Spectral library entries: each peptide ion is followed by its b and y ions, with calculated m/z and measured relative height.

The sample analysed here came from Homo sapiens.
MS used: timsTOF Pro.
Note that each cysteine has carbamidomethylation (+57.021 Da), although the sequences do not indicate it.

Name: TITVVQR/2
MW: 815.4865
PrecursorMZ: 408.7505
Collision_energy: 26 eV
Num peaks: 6
303.178 29 y(2)
316.187 33 b(3)
402.246 48 y(3)
501.314 32 y(4)
602.362 100 y(5)
715.446 34 y(6)

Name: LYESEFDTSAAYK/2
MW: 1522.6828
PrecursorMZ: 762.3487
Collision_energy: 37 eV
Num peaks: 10
381.213 45 y(3)
539.282 100 y(5)
622.272 16 b(5)
640.330 93 y(6)
755.357 6 y(7)
769.340 56 b(6)
902.425 44 y(8)
1031.468 46 y(9)
1118.500 52 y(10)
1247.543 37 y(11)

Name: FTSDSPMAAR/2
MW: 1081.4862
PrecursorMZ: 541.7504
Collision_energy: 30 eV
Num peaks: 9
249.123 43 b(2)
448.234 42 y(4)
451.182 46 b(4)
538.214 30 b(5)
545.286 51 y(5)
632.318 52 y(6)
747.345 71 y(7)
834.377 100 y(8)
935.425 38 y(9)

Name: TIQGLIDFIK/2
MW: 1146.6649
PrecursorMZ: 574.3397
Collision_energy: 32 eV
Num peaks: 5
343.198 63 b(3)
522.292 65 y(4)
635.376 54 y(5)
805.482 62 y(7)
933.540 100 y(8)

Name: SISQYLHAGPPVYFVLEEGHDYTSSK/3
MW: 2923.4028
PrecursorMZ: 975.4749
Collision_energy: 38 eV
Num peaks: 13
625.830 100 b(12)(2+)
692.361 57 b(6)
830.430 63 b(15)(2+)
837.374 49 y(7)
837.886 73 y(14)(2+)
894.395 56 y(8)
951.493 55 b(17)(2+)
957.479 24 b(9)
1012.984 31 y(18)(2+)
1048.502 39 y(19)(2+)
1173.574 84 y(21)(2+)
1250.653 16 b(12)
1265.564 53 y(11)

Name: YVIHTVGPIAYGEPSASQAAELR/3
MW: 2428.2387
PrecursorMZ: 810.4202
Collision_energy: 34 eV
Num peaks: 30
288.203 54 y(2)
417.246 49 y(3)
488.283 50 y(4)
490.782 57 b(9)(2+)
515.270 100 y(10)(2+)
526.300 48 b(10)(2+)
559.320 93 y(5)
579.791 50 y(11)(2+)
607.832 34 b(11)(2+)
614.330 54 b(5)
636.343 25 b(12)(2+)
687.378 34 y(6)
689.833 64 y(13)(2+)
700.864 62 b(13)(2+)
713.398 38 b(6)
770.420 80 b(7)
774.410 50 y(7)
845.448 46 y(8)
858.931 34 y(17)(2+)
867.472 33 b(8)
932.480 36 y(9)
980.556 29 b(9)
1029.532 56 y(10)
1051.594 63 b(10)
1071.529 51 b(21)(2+)
1214.657 10 b(11)
1215.596 18 y(12)
1271.678 29 b(12)
1378.660 27 y(13)
1400.721 39 b(13)

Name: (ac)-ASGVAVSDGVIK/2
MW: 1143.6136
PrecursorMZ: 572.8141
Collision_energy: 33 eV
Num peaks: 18
201.087 1 b(2)
258.108 14 b(3)
260.197 7 y(2)
357.177 10 b(4)
359.265 1 y(3)
416.287 5 y(4)
428.214 10 b(5)
527.282 2 b(6)
531.314 8 y(5)
614.314 2 b(7)
618.346 44 y(6)
717.414 45 y(7)
729.341 1 b(8)
786.363 1 b(9)
788.451 100 y(8)
887.520 7 y(9)
944.541 7 y(10)
1031.573 3 y(11)

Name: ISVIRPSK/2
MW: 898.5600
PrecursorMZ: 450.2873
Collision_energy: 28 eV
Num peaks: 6
234.145 8 y(2)
487.299 27 y(4)
600.383 76 y(5)
699.451 33 y(6)
753.462 24 b(7)
786.483 100 y(7)

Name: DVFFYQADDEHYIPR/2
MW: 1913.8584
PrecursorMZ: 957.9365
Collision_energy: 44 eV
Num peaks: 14
272.172 77 y(2)
362.171 88 b(3)
385.256 50 y(3)
509.239 53 b(4)
548.319 74 y(4)
685.378 16 y(5)
800.361 55 b(6)
814.421 67 y(6)
929.448 73 y(7)
1044.474 43 y(8)
1115.512 47 y(9)
1243.570 27 y(10)
1406.634 50 y(11)
1553.702 100 y(12)

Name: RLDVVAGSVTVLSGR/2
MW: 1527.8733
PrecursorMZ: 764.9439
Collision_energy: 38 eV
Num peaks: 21
270.192 72 b(2)
385.219 100 b(3)
432.257 73 y(4)
484.288 38 b(4)
583.356 25 b(5)
632.373 58 y(6)
654.393 44 b(6)
711.415 34 b(7)
798.447 45 b(8)
818.473 58 y(8)
875.495 32 y(9)
897.515 38 b(9)
946.532 87 y(10)
998.563 29 b(10)
1045.600 24 y(11)
1097.631 27 b(11)
1144.668 28 y(12)
1210.715 42 b(12)
1259.695 58 y(13)
1354.769 33 b(14)
1372.779 17 y(14)